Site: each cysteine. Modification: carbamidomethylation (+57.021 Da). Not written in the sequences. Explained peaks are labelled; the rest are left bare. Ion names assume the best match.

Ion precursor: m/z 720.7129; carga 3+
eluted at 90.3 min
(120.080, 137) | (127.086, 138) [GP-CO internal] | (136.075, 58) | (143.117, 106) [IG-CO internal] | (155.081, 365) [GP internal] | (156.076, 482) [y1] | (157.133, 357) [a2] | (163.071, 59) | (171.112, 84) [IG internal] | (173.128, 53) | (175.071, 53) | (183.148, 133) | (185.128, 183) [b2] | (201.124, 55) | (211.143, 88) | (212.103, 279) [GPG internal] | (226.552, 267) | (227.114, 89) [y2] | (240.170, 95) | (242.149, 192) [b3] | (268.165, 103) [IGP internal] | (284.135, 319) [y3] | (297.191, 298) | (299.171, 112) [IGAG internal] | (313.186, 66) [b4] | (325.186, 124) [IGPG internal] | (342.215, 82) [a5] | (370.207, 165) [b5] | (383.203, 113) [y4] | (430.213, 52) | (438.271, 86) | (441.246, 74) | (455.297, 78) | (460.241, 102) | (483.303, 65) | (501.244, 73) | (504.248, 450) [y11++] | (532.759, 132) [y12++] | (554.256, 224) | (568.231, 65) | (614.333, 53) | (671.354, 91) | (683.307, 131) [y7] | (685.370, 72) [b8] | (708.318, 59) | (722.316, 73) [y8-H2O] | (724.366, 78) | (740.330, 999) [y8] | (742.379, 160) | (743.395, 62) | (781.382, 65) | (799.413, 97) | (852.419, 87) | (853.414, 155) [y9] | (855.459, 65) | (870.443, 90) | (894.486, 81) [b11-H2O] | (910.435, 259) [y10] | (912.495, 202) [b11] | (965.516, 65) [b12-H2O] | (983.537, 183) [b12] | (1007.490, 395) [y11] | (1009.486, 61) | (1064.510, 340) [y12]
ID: AIGAGLAMGIGAIGPGIGEGNVGAH (high, 98%)
PTMs: none; Monoisotopic mass: 2159.1157 Da; Explained intensity: 69%; Source protein: ATP synthase subunit c (atpE, H9UB90); Protein positions: 22-46; Measured neutral mass: 2159.117 Da; Termini: one end was not made by the enzyme; Order taken from the database: A1-I2, L6-M8, G9-G11, E19-N21

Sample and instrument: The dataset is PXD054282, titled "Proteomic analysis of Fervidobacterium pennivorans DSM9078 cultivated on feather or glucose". The sample comes from Fervidobacterium pennivorans DSM 9078. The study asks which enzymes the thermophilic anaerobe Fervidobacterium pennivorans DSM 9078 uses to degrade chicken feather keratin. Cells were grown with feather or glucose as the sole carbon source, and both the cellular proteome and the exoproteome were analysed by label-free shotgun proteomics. Conditions of this sample: strain: DSM 9078; genome: CP003260. Proteins were proteolysed with trypsin. Mass spectrometer used: Orbitrap Exploris 480.